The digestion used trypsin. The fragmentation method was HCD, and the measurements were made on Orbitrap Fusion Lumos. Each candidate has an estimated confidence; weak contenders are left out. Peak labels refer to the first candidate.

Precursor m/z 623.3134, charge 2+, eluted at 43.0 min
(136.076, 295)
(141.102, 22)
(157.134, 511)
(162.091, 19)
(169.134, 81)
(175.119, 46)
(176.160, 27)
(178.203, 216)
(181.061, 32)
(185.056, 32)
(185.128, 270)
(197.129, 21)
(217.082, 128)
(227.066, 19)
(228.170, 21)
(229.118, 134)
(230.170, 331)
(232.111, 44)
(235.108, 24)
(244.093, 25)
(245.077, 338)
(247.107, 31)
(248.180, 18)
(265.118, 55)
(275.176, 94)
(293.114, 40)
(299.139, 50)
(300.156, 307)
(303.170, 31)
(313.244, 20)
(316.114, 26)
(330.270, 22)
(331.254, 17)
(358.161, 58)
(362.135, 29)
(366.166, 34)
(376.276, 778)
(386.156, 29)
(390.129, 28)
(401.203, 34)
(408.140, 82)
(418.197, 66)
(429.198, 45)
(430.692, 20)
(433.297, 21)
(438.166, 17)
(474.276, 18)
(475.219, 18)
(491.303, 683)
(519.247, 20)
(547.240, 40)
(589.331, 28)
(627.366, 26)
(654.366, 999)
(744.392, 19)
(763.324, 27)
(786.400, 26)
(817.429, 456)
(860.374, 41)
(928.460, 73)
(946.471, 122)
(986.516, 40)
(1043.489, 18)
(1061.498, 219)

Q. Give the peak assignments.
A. {"376.276": "y1", "491.303": "y2", "654.366": "y3", "817.429": "y4", "946.471": "y5", "1061.498": "y6", "185.128": "b2", "300.156": "b3", "429.198": "b4", "474.276": "y2-NH3", "928.460": "y5-H2O", "1043.489": "y6-H2O", "157.134": "a2", "401.203": "a4", "217.082": "int. DE-CO", "227.066": "int. DE-H2O", "229.118": "int. LD", "245.077": "int. DE", "265.118": "int. EY-CO", "293.114": "int. EY", "358.161": "int. LDE", "390.129": "int. DEY-H2O", "408.140": "int. DEY", "136.076": "imm(Y)", "230.170": "cleaved tag"}

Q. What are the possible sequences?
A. ALDEYYDK[TMT6plex] (firm, 99%)

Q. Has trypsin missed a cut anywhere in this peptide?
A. No missed sites.

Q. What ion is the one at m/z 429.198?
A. For m/z 429.198, the assignment is b4: the first 4 residues (ALDE), charge 1+.